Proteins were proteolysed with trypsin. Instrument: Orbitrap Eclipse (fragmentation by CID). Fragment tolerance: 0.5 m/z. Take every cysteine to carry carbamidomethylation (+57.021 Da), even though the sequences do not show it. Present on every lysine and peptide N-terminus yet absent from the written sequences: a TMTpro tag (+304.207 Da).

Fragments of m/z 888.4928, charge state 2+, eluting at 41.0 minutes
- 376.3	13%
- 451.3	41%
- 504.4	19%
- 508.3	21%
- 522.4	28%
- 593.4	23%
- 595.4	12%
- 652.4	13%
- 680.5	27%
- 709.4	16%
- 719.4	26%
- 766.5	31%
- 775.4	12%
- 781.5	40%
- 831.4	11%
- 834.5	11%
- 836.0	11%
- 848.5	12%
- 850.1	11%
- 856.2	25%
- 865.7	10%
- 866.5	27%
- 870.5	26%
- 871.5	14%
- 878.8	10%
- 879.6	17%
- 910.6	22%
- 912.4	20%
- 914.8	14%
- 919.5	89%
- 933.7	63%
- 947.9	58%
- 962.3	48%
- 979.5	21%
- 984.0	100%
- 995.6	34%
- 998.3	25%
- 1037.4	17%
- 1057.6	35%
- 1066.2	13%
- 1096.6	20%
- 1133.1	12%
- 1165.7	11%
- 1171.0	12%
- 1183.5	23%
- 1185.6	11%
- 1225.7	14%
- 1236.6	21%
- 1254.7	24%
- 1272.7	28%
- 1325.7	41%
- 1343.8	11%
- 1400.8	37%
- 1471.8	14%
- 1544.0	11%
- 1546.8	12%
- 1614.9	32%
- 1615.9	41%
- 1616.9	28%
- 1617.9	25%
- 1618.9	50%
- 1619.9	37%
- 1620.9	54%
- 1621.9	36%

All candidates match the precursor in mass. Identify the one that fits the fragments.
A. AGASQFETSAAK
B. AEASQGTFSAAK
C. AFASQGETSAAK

Answer: A

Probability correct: 0.99
Marked peaks: y_1 = 451.3, y_2 = 522.4, y_3 = 593.4, y_4 = 680.5, y_5 = 781.5, y_6 = 910.6, y_7 = 1057.6, y_8 = 1185.6, y_9 = 1272.7, y_10 = 1343.8, y_11 = 1400.8, b_1 = 376.3, b_3 = 504.4, b_5 = 719.4, b_6 = 866.5, b_7 = 995.6, b_8 = 1096.6, b_10 = 1254.7, b_11 = 1325.7, b_6-H2O = 848.5, b_9-H2O = 1165.7, b_10-H2O = 1236.6, precursor-H2O++ = 879.6